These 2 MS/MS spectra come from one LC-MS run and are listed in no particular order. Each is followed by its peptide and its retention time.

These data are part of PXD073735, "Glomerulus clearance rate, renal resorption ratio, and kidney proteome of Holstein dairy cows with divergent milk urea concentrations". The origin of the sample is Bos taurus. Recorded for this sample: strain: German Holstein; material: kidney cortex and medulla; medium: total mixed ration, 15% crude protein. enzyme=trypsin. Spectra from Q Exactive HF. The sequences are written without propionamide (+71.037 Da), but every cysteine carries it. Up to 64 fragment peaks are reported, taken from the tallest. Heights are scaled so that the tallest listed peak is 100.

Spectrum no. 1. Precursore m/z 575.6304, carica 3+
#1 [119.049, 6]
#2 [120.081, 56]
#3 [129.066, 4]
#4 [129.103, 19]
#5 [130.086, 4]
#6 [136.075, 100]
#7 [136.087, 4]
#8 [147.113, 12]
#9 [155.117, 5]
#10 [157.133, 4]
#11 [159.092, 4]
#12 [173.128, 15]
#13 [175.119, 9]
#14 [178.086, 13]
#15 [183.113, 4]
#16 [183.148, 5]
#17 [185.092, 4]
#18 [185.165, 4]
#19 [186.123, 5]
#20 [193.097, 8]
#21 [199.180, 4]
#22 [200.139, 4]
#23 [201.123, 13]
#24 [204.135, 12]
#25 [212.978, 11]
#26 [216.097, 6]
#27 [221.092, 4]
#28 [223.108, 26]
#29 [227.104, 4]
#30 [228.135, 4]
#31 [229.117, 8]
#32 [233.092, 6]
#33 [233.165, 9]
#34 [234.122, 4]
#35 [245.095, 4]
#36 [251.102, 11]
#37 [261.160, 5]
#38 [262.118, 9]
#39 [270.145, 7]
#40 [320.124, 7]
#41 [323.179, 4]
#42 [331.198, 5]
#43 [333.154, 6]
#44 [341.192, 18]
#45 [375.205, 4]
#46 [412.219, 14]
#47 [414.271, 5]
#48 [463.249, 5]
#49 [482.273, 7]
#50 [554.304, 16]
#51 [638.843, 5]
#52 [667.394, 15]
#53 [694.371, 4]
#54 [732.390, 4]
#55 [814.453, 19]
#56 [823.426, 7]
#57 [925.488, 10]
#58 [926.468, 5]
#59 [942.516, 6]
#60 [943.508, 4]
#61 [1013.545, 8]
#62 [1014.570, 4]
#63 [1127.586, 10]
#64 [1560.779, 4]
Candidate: YSSIFNAQFINVHGK, 0.99
Assignments: {"120.081": "immonium F", "129.103": "y1-H2O", "130.086": "y1-NH3", "136.075": "immonium Y", "147.113": "y1", "173.128": "int(SI-CO)", "183.113": "int(SI-H2O)", "186.123": "y2-H2O", "200.139": "int(IN-CO)", "201.123": "int(SI)", "204.135": "y2", "223.108": "a2", "228.135": "int(IN)", "233.092": "b2-H2O", "233.165": "int(IF-CO)", "234.122": "int(FN-CO)", "251.102": "b2", "261.160": "int(IF)", "262.118": "int(FN)", "320.124": "b3-H2O", "333.154": "int(FNA)", "341.192": "y3", "375.205": "int(IFN)", "463.249": "y8-NH3++", "554.304": "y5", "667.394": "y6", "694.371": "y12++", "814.453": "y7", "925.488": "y8-NH3", "942.516": "y8", "1013.545": "y9", "1127.586": "y10", "1560.779": "b14-H2O"}
Elution time: 54.6 minutes

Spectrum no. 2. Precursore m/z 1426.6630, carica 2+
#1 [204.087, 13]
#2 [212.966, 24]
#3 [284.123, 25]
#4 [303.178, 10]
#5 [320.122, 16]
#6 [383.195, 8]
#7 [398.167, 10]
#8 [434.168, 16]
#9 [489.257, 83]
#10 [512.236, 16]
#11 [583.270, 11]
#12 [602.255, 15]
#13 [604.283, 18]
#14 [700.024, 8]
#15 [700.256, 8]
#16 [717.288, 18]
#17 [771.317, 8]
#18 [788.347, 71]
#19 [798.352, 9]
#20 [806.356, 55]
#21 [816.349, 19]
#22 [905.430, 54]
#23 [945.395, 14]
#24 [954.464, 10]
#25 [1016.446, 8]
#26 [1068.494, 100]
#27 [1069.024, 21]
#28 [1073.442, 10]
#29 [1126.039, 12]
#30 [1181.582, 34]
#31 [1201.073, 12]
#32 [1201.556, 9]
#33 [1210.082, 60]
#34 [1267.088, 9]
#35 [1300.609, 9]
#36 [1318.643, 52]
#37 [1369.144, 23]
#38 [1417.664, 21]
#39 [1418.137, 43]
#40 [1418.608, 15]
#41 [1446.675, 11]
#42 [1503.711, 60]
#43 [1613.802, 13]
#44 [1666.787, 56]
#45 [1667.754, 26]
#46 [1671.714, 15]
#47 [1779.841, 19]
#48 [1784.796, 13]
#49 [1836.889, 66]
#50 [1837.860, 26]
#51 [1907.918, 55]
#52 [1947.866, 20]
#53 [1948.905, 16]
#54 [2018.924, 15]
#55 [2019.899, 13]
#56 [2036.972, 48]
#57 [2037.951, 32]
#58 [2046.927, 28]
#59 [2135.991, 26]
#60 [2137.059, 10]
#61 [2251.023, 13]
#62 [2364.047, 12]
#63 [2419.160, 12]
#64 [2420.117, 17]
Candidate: DGFNPADVEAGLYGQHLYVW[+15.9949]DWQR, 0.90
Assignments: {"284.123": "int(PAD)", "303.178": "y2", "320.122": "b3", "383.195": "int(PADV)", "398.167": "int(NPAD)", "434.168": "b4", "489.257": "y3", "512.236": "int(PADVE)", "583.270": "int(PADVEA)", "602.255": "b6", "604.283": "y4", "700.256": "b7-NH3", "717.288": "b7", "788.347": "y5-H2O", "798.352": "b8-H2O", "806.356": "y5", "816.349": "b8", "905.430": "y6", "945.395": "b9", "954.464": "y15++", "1016.446": "b10", "1068.494": "y7", "1073.442": "b11", "1126.039": "y18++", "1181.582": "y8", "1201.073": "y20-H2O++", "1201.556": "y20-NH3++", "1210.082": "y20++", "1267.088": "y21++", "1300.609": "y9-H2O", "1318.643": "y9", "1369.144": "y23++", "1417.664": "p-H2O++", "1418.137": "p-NH3++", "1446.675": "y10", "1503.711": "y11", "1666.787": "y12", "1671.714": "b16", "1779.841": "y13", "1784.796": "b17", "1836.889": "y14", "1907.918": "y15", "1947.866": "b18", "2018.924": "y16-H2O", "2019.899": "y16-NH3", "2036.972": "y16", "2046.927": "b19", "2135.991": "y17", "2251.023": "y18", "2364.047": "b21", "2419.160": "y20"}
Elution time: 80.2 minutes